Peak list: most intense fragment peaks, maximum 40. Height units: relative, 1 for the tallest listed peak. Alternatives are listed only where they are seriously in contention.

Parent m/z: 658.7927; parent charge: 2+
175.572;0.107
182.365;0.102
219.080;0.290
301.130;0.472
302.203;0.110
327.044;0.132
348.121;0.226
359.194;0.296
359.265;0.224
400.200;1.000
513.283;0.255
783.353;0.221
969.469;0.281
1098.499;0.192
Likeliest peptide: M(+15.99)AESVTEGHPDK
How sure: 0.90
Other possibilities: none in contention
Intensity explained: 39%
Bond coverage: 4 of 11
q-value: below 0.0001
Protein match: S-adenosylmethionine synthase (metK, O67222)
Position in protein: 6-17
Species: Aquifex aeolicus
Measured neutral mass: 1315.571 Da
Assignments:
175.572;0.107 unassigned
182.365;0.102 unassigned
219.080;0.290 b2
301.130;0.472 unassigned
302.203;0.110 unassigned
327.044;0.132 unassigned
348.121;0.226 b3
359.194;0.296 y3
359.265;0.224 unassigned
400.200;1.000 unassigned
513.283;0.255 unassigned
783.353;0.221 y7
969.469;0.281 y9
1098.499;0.192 y10

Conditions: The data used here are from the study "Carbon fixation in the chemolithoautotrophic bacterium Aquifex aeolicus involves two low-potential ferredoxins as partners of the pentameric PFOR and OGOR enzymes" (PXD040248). The sample comes from Aquifex aeolicus. The sample: strain: VF5; material: cells; medium: SME mineral medium with thiosulfate under H2/CO2; time: late exponential phase; extract: total protein extract (5% SDS), S-Trap digestion. Digestion was done with trypsin. The instrument was Q Exactive, and the fragmentation method was HCD.